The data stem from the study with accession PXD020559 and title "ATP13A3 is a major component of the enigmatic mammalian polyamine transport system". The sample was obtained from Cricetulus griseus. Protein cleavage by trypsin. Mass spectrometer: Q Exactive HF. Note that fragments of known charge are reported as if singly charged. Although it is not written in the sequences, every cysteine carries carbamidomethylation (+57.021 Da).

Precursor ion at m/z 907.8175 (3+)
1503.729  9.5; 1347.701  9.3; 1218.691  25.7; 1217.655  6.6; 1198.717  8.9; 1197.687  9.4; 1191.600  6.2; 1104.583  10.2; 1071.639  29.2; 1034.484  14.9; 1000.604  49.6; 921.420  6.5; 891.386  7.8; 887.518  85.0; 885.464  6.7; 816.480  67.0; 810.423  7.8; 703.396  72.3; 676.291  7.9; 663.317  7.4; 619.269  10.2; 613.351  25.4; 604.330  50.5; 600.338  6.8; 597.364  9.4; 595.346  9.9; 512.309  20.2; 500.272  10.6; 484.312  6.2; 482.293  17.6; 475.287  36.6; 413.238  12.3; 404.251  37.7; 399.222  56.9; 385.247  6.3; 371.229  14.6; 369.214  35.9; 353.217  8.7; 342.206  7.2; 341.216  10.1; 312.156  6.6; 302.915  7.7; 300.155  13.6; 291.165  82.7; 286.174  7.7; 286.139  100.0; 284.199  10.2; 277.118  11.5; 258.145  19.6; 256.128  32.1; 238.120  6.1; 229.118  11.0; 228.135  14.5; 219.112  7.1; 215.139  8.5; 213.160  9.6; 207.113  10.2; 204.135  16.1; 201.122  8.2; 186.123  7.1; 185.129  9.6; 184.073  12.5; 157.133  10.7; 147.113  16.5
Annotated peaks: 286.14 is b3, 887.52 is y9, 291.17 is y3, 703.40 is y7, 816.48 is y8, 399.22 is b4, 604.33 is y6, 1000.60 is y10, 404.25 is y4, 475.29 is y5, 256.13 is PGT internal, 1071.64 is y11, 1218.69 is y12, 613.35 is b6, 512.31 is b5, 258.15 is a3, 147.11 is y1, 204.14 is y2, 371.23 is a4, 300.16 is VEA internal, 413.24 is AIVE internal, 277.12 is FE internal, 229.12 is VE internal, 157.13 is AL-CO internal, 284.20 is GLI internal, 619.27 is PGTSFE internal, 595.35 is b6-H2O, 185.13 is AL internal, 213.16 is IV internal, 1503.73 is b15, 215.14 is LT internal, 201.12 is LS internal, 810.42 is b8-H2O, 219.11 is FA internal, 186.12 is y2-H2O, 885.46 is b9, 484.31 is a5, 238.12 is PGT-H2O internal
Peptide candidates:
1. DGLILTSQGPGTSFEFALAIVEALSGK: 99%
Modified residues: none
Formula: C123H197N29O40
Share of listed intensity explained: 79%
Source protein: protein deglycase (Park7, G3IEU2)
Position in protein: 149-175
Species: Cricetulus griseus
Measured neutral mass: 2720.431 Da
Order taken from the database: D1-L3, S7-G9, P10-E15